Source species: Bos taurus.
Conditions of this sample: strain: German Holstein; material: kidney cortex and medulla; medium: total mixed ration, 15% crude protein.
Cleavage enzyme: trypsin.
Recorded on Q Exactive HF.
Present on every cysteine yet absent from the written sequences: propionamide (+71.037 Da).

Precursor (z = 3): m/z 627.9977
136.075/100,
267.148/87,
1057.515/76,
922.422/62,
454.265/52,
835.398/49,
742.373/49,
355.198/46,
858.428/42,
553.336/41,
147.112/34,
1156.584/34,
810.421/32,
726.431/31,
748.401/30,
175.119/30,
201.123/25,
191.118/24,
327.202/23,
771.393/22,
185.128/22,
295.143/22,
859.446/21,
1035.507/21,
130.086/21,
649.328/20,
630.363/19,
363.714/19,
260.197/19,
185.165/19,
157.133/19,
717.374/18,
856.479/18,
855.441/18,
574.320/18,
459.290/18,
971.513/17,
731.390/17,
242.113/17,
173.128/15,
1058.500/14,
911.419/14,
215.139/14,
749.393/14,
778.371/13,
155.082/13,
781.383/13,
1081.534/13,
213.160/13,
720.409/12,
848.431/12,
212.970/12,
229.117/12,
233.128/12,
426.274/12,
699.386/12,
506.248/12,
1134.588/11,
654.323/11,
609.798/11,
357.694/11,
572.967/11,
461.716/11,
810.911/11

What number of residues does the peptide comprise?
18 residues.

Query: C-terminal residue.
Residue: lysine (K).

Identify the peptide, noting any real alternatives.
FFPSGLVVLSGGM[+15.9949]DAQLK
Conf.: 99%

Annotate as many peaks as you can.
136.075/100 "n/a",
267.148/87 "a2",
1057.515/76 "n/a",
922.422/62 "y9",
454.265/52 "PSGLV internal",
835.398/49 "y8",
742.373/49 "n/a",
355.198/46 "PSGL internal",
858.428/42 "y9-CH4SO",
553.336/41 "PSGLVV internal",
147.112/34 "y1",
1156.584/34 "n/a",
810.421/32 "n/a",
726.431/31 "n/a",
748.401/30 "b7",
175.119/30 "n/a",
201.123/25 "n/a",
191.118/24 "n/a",
327.202/23 "n/a",
771.393/22 "y8-CH4SO",
185.128/22 "n/a",
295.143/22 "b2",
859.446/21 "y17-NH3 2+",
1035.507/21 "y10",
130.086/21 "y1-NH3",
649.328/20 "b6",
630.363/19 "n/a",
363.714/19 "n/a",
260.197/19 "y2",
185.165/19 "n/a",
157.133/19 "n/a",
717.374/18 "n/a",
856.479/18 "n/a",
855.441/18 "n/a",
574.320/18 "y5",
459.290/18 "y4",
971.513/17 "y10-CH4SO",
731.390/17 "n/a",
242.113/17 "PSG internal",
173.128/15 "n/a",
1058.500/14 "n/a",
911.419/14 "n/a",
215.139/14 "n/a",
749.393/14 "n/a",
778.371/13 "y7",
155.082/13 "n/a",
781.383/13 "n/a",
1081.534/13 "n/a",
213.160/13 "n/a",
720.409/12 "a7",
848.431/12 "n/a",
212.970/12 "n/a",
229.117/12 "n/a",
233.128/12 "n/a",
426.274/12 "n/a",
699.386/12 "n/a",
506.248/12 "n/a",
1134.588/11 "y11",
654.323/11 "n/a",
609.798/11 "n/a",
357.694/11 "n/a",
572.967/11 "n/a",
461.716/11 "y9 2+",
810.911/11 "n/a"

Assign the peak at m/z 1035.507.
The ion observed at m/z 1035.507 is y10. It represents the last 10 residues (LSGGMDAQLK), charge 1+.

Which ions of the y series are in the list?
y1, y2, y4, y5, y7, y8, y9, y10 and y11.

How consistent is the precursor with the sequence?
The calculated m/z comes out at 627.9975, for an error of +0.3 ppm.

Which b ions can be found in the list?
b2, b6 and b7.